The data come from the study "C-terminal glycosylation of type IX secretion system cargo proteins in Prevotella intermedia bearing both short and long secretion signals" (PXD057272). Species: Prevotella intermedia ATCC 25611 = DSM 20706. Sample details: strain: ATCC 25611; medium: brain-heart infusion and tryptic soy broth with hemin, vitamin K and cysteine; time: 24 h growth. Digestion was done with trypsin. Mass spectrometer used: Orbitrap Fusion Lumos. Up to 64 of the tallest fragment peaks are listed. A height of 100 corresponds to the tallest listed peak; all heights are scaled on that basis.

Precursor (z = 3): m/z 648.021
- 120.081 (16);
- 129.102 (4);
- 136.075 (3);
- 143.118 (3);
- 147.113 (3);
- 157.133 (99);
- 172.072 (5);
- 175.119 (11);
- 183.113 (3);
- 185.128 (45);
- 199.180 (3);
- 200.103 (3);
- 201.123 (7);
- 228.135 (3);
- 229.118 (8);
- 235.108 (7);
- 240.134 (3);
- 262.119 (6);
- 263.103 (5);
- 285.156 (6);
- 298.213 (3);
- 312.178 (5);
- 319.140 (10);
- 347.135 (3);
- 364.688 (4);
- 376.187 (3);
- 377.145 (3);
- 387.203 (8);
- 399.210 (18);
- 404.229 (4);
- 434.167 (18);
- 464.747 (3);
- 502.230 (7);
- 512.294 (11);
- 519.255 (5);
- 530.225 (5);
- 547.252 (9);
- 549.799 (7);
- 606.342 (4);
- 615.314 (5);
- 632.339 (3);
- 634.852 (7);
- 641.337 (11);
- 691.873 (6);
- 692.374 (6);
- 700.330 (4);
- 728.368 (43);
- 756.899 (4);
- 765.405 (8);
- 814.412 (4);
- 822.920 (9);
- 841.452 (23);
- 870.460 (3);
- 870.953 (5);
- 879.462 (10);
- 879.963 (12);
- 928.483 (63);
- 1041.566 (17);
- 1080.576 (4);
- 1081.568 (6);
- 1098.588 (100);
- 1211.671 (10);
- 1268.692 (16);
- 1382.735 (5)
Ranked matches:
1) AILDFNGIGLSLSEISHR (99%)
PTMs: none | Chemical formula: C86H140N24O27 | Cleavages seen: 16 of 17 | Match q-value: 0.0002 | From protein: Phosphoserine aminotransferase (serC, A0A2D3L5L3) | Residues: 24-41 | Peptide ends: one end was not made by the enzyme | Stretches of unproven order: A1-I2
Annotated peaks:
* 175.119 = y1
* 312.178 = y2
* 399.210 = y3
* 512.294 = y4
* 641.337 = y5
* 728.368 = y6
* 364.688 = y6^2
* 841.452 = y7
* 928.483 = y8
* 464.747 = y8^2
* 1041.566 = y9
* 1098.588 = y10
* 549.799 = y10^2
* 1211.671 = y11
* 606.342 = y11^2
* 1268.692 = y12
* 634.852 = y12^2
* 1382.735 = y13
* 691.873 = y13^2
* 765.405 = y14^2
* 822.920 = y15^2
* 879.462 = y16^2
* 185.128 = b2
* 298.213 = b3
* 1080.576 = y10-H2O
* 1081.568 = y10-NH3
* 756.899 = y14-NH3^2
* 814.412 = y15-NH3^2
* 870.460 = y16-H2O^2
* 870.953 = y16-NH3^2
* 157.133 = a2
* 172.072 = int. NG
* 183.113 = int. LS-H2O
* 201.123 = int. LS
* 228.135 = int. GIG
* 229.118 = int. LD
* 235.108 = int. DF-CO
* 262.119 = int. FN
* 263.103 = int. DF
* 285.156 = int. NGI
* 319.140 = int. FNG
* 376.187 = int. LDF
* 377.145 = int. DFN
* 434.167 = int. DFNG
* 120.081 = Imm-F
* 692.374 = y13^2+i
* 879.963 = y16^2+i